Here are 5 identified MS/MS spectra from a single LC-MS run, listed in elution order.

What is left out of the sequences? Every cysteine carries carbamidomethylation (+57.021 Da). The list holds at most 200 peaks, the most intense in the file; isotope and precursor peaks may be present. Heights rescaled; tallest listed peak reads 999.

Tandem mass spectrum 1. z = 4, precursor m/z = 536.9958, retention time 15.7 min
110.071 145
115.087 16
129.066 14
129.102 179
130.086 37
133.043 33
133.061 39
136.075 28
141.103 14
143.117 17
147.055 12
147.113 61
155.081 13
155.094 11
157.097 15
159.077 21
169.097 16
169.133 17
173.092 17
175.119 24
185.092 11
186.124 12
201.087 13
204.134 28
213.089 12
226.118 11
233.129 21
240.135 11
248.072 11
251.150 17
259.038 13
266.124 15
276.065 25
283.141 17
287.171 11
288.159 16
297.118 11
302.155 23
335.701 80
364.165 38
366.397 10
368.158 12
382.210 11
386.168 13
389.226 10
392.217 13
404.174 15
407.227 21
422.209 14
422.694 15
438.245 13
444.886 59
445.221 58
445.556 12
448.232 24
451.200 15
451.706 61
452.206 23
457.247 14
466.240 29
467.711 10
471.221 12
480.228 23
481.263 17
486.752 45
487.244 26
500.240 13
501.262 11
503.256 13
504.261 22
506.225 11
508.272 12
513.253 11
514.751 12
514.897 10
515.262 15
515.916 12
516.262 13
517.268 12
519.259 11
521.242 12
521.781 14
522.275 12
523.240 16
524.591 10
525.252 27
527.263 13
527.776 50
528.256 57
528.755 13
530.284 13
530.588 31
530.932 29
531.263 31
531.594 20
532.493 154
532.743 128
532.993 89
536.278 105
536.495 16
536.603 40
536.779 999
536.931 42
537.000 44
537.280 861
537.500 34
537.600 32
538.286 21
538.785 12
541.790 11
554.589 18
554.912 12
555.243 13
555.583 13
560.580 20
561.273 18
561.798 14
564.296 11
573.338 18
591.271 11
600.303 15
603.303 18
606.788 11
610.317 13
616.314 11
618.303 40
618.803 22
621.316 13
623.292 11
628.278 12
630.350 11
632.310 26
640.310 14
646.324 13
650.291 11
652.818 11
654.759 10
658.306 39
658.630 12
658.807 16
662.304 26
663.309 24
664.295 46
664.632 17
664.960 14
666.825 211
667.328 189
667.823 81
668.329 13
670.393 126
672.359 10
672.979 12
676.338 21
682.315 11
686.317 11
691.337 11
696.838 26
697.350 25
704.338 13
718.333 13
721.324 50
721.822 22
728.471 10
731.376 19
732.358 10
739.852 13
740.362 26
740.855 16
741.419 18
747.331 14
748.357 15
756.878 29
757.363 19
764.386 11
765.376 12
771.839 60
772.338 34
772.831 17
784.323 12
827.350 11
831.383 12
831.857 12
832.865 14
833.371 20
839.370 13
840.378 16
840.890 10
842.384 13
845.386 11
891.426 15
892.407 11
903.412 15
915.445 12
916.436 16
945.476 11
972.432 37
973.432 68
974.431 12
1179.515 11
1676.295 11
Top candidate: HQTVHTGERPYECSVCGK (90%)
Chemical formula: C88H137N29O30S2
Calculated mass: 2143.9528 Da
Matched intensity: 20%
Cleavages seen: 9 of 17
Order taken from the database: H1-Q2, T3-V4, G7-E8, R9-E12, C13-V15
Peaks accounted for: 110.071 imm(H), 129.102 y1-H2O, 130.086 y1-NH3, 133.043 imm(C(cam)), 136.075 imm(Y), 147.113 y1, 186.124 y2-H2O, 204.134 y2, 266.124 b2, 302.155 b5(2+), 364.165 y3, 438.245 a4, 445.221 y4-H2O, 448.232 b4-H2O, 466.240 b4, 514.751 b9-H2O(2+), 514.897 y13(3+), 532.493 precursor-H2O(4+), 532.743 precursor-NH3(4+), 532.993 precursor-NH3(4+) iso1, 560.580 y14(3+), 603.303 b5, 628.278 y10(2+), 704.338 b6, 718.333 b12(2+), 721.324 y12(2+), 721.822 y12(2+) iso1, 771.839 y13(2+), 772.338 y13(2+) iso1, 831.857 y14-NH3(2+), 832.865 b14-H2O(2+), 833.371 b14-H2O(2+) iso1, 840.378 y14(2+)

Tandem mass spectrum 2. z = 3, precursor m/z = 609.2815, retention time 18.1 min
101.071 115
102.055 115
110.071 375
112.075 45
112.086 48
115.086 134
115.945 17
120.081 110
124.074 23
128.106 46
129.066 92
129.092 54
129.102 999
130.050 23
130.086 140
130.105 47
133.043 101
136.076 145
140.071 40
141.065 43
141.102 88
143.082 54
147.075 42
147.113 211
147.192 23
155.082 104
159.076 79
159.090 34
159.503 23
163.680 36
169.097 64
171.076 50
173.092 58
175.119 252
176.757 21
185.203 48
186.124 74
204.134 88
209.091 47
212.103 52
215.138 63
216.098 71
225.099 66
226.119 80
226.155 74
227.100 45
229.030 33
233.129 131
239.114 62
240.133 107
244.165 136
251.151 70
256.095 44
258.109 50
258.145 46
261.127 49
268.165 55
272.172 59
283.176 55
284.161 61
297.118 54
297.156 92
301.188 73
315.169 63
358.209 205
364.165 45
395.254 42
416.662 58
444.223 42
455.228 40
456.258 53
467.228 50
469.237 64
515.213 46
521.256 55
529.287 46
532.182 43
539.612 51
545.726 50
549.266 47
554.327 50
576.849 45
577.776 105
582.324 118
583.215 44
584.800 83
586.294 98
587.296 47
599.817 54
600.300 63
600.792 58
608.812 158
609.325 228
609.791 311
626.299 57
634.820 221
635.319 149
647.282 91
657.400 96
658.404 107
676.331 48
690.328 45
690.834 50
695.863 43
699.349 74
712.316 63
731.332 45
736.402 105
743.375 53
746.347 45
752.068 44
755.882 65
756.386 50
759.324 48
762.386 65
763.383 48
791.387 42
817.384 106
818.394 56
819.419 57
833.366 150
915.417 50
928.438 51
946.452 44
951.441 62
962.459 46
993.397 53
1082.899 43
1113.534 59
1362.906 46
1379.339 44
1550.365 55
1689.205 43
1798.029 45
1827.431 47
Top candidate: KGEPGLPGPCSCGSGHTK (99%)
Chemical formula: C74H120N24O26S2
Calculated mass: 1824.8247 Da
Matched intensity: 29%
Cleavages seen: 9 of 17
Order taken from the database: K1-G2, P4-G5, P7-G8, S11-C12, G13-T17
Peaks accounted for: 102.055 imm(E), 110.071 imm(H), 129.102 y1-H2O, 130.086 y1-NH3, 130.105 y1-H2O iso1, 133.043 imm(C(cam)), 147.113 y1, 169.097 b2-NH3, 186.124 b2, 226.119 b5-H2O(2+), 268.165 int PGL, 297.156 b3-H2O, 315.169 b3, 469.237 b5, 545.726 y10(2+), 554.327 a6, 582.324 b6, 586.294 y6, 587.296 y6 iso1, 712.316 b15-H2O(2+), 736.402 b8, 833.366 y8, 993.397 y9

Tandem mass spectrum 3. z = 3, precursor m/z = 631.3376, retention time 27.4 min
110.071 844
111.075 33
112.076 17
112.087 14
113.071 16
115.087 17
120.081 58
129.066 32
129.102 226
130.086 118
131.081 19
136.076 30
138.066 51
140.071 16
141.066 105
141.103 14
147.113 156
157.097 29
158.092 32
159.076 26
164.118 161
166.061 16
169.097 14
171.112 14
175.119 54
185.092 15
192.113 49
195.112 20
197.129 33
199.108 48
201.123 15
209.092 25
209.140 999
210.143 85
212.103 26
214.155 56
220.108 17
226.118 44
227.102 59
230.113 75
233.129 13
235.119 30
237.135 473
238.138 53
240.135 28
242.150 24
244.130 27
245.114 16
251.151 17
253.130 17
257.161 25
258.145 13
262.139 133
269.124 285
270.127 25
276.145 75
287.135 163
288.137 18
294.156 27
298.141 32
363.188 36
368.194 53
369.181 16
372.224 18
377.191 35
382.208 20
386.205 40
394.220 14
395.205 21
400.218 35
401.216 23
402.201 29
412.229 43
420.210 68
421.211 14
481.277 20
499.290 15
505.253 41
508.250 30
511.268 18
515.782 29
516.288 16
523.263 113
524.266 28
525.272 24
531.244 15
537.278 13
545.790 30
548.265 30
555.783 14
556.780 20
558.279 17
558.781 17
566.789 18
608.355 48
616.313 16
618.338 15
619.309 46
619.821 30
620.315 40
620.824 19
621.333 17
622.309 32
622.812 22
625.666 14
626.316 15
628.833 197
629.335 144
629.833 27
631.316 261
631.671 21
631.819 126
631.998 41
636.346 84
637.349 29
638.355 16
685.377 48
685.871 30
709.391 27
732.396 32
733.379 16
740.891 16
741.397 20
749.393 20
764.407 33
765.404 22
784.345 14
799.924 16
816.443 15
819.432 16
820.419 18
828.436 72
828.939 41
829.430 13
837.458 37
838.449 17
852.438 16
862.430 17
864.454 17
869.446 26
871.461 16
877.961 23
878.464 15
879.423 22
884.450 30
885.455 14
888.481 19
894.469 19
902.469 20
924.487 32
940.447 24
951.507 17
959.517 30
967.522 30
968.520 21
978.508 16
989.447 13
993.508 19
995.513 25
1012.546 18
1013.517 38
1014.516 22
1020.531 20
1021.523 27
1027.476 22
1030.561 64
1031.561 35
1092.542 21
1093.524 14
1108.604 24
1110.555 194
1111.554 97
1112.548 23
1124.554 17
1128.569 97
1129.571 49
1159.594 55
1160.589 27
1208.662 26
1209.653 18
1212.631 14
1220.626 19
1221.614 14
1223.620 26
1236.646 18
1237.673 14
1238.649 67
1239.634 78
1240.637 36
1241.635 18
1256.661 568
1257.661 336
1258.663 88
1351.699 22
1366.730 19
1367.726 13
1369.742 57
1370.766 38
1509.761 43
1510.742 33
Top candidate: HVGTQLPEAARLAQGTDK (99%)
Chemical formula: C80H134N26O27
Calculated mass: 1890.9912 Da
Matched intensity: 68%
Cleavages seen: 17 of 17
Order taken from the database: none
Peaks accounted for: 110.071 imm(H), 111.075 imm(H) iso1, 112.087 imm(R-NH3), 129.102 y1-H2O, 130.086 y1-NH3, 131.081 int GT-CO, 141.066 int GT-H2O, 147.113 y1, 157.097 int VG, 159.076 int GT, 199.108 int PE-CO, 209.092 int PE-H2O, 209.140 a2, 210.143 a2 iso1, 212.103 int TQ-H2O, 214.155 int QL-CO, 227.102 int PE, 230.113 int TQ, 237.135 b2, 238.138 b2 iso1, 240.135 int VGT-H2O, 242.150 int QL, 244.130 y2-H2O, 245.114 y2-NH3, 253.130 b5-H2O(2+), 258.145 int VGT, 262.139 y2, 269.124 int GTQ-H2O, 270.127 int GTQ-H2O iso1, 276.145 b3-H2O, 287.135 int GTQ, 288.137 int GTQ iso1, 294.156 b3, 298.141 int PEA, 363.188 y3, 377.191 b4-H2O, 386.205 int VGTQ, 395.205 b4, 400.218 int GTQL, 402.201 y4-H2O, 420.210 y4, 421.211 y4 iso1, 505.253 b5-H2O, 515.782 y10(2+), 516.288 y10(2+) iso1, 523.263 b5, 524.266 b5 iso1, 531.244 y5-NH3, 548.265 y5, 608.355 a6, 618.338 b6-H2O, 619.309 y6, 619.821 y12-H2O(2+), 625.666 precursor-NH3(3+), 628.833 y12(2+), 629.335 y12(2+) iso1, 629.833 y12(2+) iso2, 636.346 b6, 637.349 b6 iso1, 638.355 b6 iso2, 685.377 y13(2+), 732.396 y7, 740.891 y14-NH3(2+), 741.397 y14-NH3(2+) iso1, 749.393 y14(2+), 799.924 y15(2+), 819.432 y16-H2O(2+), 828.436 y16(2+), 828.939 y16(2+) iso1, 862.430 b8, 864.454 b17-H2O(2+), 871.461 y8-NH3, 877.961 y17(2+), 878.464 y17(2+) iso1, 888.481 y8, 959.517 y9, 1012.546 y10-H2O, 1030.561 y10, 1031.561 y10 iso1, 1159.594 y11, 1160.589 y11 iso1, 1238.649 y12-H2O, 1239.634 y12-NH3, 1240.637 y12-NH3 iso1, 1241.635 y12-NH3 iso2, 1256.661 y12, 1257.661 y12 iso1, 1258.663 y12 iso2, 1369.742 y13

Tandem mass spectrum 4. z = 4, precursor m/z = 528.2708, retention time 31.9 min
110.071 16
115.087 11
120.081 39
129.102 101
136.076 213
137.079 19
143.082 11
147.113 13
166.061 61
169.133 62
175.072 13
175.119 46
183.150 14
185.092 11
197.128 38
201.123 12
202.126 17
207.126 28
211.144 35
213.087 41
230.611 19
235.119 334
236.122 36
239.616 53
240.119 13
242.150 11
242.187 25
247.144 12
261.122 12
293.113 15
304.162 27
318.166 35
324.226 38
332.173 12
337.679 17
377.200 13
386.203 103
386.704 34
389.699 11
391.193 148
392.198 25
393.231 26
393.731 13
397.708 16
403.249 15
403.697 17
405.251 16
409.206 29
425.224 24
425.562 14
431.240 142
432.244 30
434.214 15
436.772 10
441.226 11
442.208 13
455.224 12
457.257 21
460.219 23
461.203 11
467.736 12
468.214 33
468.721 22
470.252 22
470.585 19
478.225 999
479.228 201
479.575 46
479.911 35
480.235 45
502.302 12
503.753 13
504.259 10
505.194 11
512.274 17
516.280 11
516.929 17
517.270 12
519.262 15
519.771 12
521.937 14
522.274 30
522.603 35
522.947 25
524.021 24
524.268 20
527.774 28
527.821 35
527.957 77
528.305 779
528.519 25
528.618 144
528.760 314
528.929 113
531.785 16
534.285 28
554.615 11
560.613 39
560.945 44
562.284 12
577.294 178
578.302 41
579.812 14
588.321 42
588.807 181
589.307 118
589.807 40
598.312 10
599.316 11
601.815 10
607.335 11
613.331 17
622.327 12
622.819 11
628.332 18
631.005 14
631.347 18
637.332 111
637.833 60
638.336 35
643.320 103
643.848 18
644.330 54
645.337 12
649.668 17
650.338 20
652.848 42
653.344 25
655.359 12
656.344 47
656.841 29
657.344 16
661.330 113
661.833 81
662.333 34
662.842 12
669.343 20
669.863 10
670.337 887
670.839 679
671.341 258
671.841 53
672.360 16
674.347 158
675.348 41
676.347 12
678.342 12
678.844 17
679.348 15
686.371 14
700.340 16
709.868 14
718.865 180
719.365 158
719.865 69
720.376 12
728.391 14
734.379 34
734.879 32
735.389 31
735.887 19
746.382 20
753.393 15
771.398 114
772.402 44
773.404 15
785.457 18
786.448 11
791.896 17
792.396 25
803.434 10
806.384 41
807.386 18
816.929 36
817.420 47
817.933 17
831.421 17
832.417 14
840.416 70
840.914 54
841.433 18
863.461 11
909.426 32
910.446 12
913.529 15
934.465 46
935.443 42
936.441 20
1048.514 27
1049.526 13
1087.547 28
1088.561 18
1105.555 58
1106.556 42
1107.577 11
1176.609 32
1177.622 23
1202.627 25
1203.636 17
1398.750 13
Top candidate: PHPVPDYELKYPPVSSER (99%)
Chemical formula: C97H144N24O29
Calculated mass: 2109.0531 Da
Matched intensity: 67%
Cleavages seen: 16 of 17
Order taken from the database: P1-H2
Peaks accounted for: 110.071 imm(H), 136.076 imm(Y), 137.079 imm(Y) iso1, 169.133 int PV-CO, 175.072 int SS, 175.119 y1, 185.092 int PD-CO, 197.128 int PV, 207.126 a2, 213.087 int PD, 230.611 y4-H2O(2+), 235.119 b2, 236.122 b2 iso1, 239.616 y4(2+), 240.119 y4(2+) iso1, 242.187 int LK, 261.122 int YP, 293.113 int YE, 304.162 y2, 332.173 b3, 337.679 y6(2+), 377.200 y7-H2O(2+), 386.203 y7(2+), 386.704 y7(2+) iso1, 391.193 y3, 392.198 y3 iso1, 403.697 b7(2+), 405.251 int LKY, 409.206 int PVPD, 431.240 b4, 432.244 b4 iso1, 460.219 y4-H2O, 461.203 y4-NH3, 467.736 y8(2+), 468.214 b8(2+), 478.225 y4, 479.228 y4 iso1, 479.575 b12(3+), 479.911 b12(3+) iso1, 480.235 y4 iso2, 502.302 int LKYP, 505.194 int PDYE, 531.785 y9(2+), 560.613 y14(3+), 560.945 y14(3+) iso1, 577.294 y5, 578.302 y5 iso1, 588.321 y10(2+), 588.807 b10(2+), 589.307 b10(2+) iso1, 589.807 b10(2+) iso2, 643.320 b6, 643.848 y11-H2O(2+), 652.848 y11(2+), 653.344 y11(2+) iso1, 656.344 y6-H2O, 657.344 y6-H2O iso1, 661.330 b11-H2O(2+), 661.833 b11-H2O(2+) iso1, 662.333 b11-H2O(2+) iso2, 670.337 b11(2+), 670.839 b11(2+) iso1, 671.341 b11(2+) iso2, 671.841 b11(2+) iso3, 674.347 y6, 675.348 y6 iso1, 676.347 y6 iso2, 718.865 b12(2+), 719.365 b12(2+) iso1, 719.865 b12(2+) iso2, 734.379 y12(2+), 734.879 y12(2+) iso1, 753.393 y7-H2O, 771.398 y7, 772.402 y7 iso1, 773.404 y7 iso2, 791.896 y13(2+), 792.396 y13(2+) iso1, 806.384 b7, 807.386 b7 iso1, 816.929 b14(2+), 831.421 y14-H2O(2+), 840.416 y14(2+), 840.914 y14(2+) iso1, 934.465 y8, 1048.514 b9, 1049.526 b9 iso1, 1176.609 b10, 1177.622 b10 iso1

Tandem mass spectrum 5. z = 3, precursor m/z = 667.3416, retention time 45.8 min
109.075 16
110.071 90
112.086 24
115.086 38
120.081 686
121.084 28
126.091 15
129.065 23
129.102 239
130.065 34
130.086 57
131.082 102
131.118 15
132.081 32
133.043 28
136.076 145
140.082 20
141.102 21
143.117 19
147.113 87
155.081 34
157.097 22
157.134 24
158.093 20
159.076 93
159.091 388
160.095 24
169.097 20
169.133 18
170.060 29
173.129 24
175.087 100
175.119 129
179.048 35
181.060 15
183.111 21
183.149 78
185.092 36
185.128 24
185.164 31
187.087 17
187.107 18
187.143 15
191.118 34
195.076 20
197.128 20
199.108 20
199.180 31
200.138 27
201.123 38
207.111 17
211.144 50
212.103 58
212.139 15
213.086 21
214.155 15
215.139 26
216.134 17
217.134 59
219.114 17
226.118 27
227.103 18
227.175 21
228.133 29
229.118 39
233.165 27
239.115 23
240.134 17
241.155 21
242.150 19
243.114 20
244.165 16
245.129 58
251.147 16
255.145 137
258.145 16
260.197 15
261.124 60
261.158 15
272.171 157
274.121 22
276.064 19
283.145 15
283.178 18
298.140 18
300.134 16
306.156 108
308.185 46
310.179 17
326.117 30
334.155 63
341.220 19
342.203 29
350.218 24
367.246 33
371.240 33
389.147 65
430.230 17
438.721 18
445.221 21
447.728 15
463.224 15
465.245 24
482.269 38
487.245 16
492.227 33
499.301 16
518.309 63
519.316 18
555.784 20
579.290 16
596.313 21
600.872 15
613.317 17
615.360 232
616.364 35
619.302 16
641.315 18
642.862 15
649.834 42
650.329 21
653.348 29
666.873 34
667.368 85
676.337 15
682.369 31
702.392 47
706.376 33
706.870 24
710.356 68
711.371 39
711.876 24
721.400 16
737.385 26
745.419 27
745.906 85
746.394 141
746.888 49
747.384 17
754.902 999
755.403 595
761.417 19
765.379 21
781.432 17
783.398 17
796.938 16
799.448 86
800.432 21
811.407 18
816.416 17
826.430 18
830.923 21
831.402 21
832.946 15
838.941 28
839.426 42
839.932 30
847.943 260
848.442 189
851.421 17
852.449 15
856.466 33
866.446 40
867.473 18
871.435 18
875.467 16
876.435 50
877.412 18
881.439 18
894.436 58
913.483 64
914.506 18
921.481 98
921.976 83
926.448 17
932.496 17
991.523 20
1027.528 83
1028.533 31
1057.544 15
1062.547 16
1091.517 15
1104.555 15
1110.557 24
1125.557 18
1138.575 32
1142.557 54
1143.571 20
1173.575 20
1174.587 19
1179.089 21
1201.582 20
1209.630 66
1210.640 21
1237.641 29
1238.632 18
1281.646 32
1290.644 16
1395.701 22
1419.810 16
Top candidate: SAFWPLRDNGGPSPFVPR (99%)
Chemical formula: C93H134N26O24
Calculated mass: 1999.0064 Da
Matched intensity: 59%
Cleavages seen: 16 of 17
Order taken from the database: S1-A2
Peaks accounted for: 112.086 imm(R-NH3), 120.081 imm(F), 121.084 imm(F) iso1, 131.082 a2, 155.081 int GP, 157.097 int PS-CO, 158.093 y1-NH3, 159.076 b2, 159.091 imm(W), 160.095 imm(W) iso1, 169.133 int VP-CO, 175.119 y1, 183.149 int PL-CO, 185.092 int PS, 191.118 int AF-CO, 197.128 int VP, 211.144 int PL, 212.103 int GGP, 217.134 int PF-CO, 219.114 int AF, 245.129 int PF, 251.147 y4-NH3(2+), 255.145 y2-NH3, 272.171 y2, 308.185 y5(2+), 334.155 int FW, 367.246 int PLR, 371.240 y3, 482.269 int PLRD, 487.245 b8(2+), 492.227 b4, 518.309 y4, 519.316 y4 iso1, 596.313 int PLRDN, 615.360 y5, 616.364 y5 iso1, 649.834 y12(2+), 702.392 y6, 706.376 y13(2+), 746.394 y14-NH3(2+), 754.902 y14(2+), 755.403 y14(2+) iso1, 781.432 y7-H2O, 799.448 y7, 838.941 y15-H2O(2+), 847.943 y15(2+), 848.442 y15(2+) iso1, 856.466 y8, 913.483 y9, 921.481 y16(2+), 921.976 y16(2+) iso1, 1027.528 y10, 1028.533 y10 iso1, 1142.557 y11, 1143.571 y11 iso1, 1173.575 a11, 1174.587 a11 iso1, 1201.582 b11, 1281.646 y12-NH3

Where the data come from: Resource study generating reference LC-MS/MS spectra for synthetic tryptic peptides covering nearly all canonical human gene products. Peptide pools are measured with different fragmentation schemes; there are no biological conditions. Frag. method: HCD. No biological sample was used; the peptides were synthesised.